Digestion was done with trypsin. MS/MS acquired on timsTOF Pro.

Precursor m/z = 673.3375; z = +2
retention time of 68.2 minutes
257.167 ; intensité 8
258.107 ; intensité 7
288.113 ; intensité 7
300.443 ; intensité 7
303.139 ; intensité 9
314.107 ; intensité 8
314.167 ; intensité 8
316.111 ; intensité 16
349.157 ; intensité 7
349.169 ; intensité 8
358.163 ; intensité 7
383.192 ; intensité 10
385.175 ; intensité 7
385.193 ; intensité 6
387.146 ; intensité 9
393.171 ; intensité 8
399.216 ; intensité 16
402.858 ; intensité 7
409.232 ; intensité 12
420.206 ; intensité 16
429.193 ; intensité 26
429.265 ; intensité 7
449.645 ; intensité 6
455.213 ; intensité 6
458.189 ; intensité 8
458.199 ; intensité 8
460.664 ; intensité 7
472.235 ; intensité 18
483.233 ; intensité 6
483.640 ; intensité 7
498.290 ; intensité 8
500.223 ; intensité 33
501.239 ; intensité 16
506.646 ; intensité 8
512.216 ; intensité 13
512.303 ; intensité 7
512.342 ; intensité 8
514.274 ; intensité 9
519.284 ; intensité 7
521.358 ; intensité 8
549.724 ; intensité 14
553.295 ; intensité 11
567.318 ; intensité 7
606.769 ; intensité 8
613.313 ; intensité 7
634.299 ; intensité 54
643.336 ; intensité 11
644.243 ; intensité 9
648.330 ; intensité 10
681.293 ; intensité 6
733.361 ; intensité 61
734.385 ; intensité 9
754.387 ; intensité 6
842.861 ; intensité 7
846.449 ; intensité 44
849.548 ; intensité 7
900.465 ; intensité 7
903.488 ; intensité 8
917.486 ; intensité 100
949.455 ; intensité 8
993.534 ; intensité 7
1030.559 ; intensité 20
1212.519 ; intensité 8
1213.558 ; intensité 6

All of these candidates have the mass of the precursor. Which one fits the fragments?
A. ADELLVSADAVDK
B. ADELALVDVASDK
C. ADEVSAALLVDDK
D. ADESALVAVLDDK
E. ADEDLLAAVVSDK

(B)

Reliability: 99%
Peak annotations:
m/z 917.486: y(9)
m/z 733.361: y(7)
m/z 634.299: y(6)
m/z 846.449: y(8)
m/z 429.193: b(4)
m/z 1030.559: y(10)
m/z 316.111: b(3)
m/z 420.206: y(4)
m/z 314.167: int(ELA)
m/z 349.169: y(3)
m/z 900.465: y(9)-NH3
m/z 613.313: b(6)
m/z 288.113: a(3)